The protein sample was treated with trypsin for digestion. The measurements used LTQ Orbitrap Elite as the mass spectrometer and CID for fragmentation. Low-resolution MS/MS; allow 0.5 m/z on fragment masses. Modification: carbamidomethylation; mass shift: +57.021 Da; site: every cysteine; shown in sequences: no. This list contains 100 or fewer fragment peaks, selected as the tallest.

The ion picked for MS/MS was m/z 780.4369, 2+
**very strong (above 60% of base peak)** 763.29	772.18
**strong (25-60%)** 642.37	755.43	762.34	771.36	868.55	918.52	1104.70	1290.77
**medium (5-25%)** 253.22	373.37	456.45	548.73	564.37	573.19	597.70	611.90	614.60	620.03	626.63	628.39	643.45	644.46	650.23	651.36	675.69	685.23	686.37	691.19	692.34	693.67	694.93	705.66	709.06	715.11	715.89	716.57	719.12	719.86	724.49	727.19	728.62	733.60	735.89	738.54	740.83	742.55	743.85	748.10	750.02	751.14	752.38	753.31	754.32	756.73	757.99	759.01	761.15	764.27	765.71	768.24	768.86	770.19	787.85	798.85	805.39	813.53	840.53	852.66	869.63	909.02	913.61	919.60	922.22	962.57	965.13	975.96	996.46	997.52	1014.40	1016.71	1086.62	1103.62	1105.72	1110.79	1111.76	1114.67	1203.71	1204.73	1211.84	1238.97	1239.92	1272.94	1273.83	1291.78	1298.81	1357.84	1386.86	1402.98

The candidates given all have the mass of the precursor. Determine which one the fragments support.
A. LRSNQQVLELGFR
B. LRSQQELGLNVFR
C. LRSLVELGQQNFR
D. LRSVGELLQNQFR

Option: D; peptide: LRSVGELLQNQFR.

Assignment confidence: 99%
Ions assigned: 253.22 (b2-NH3); 456.45 (b4); 564.37 (y4); 642.37 (b6); 643.45 (b6 isotope); 692.34 (y5); 738.54 (b7-NH3); 755.43 (b7); 771.36 (precursor-H2O^2+); 805.39 (y6); 868.55 (b8); 869.63 (b8 isotope); 918.52 (y7); 919.60 (y7 isotope); 996.46 (b9); 997.52 (b9 isotope); 1086.62 (y9-H2O); 1104.70 (y9); 1105.72 (y9 isotope); 1110.79 (b10); 1111.76 (b10 isotope); 1203.71 (y10); 1204.73 (y10 isotope); 1290.77 (y11); 1291.78 (y11 isotope); 1357.84 (a12)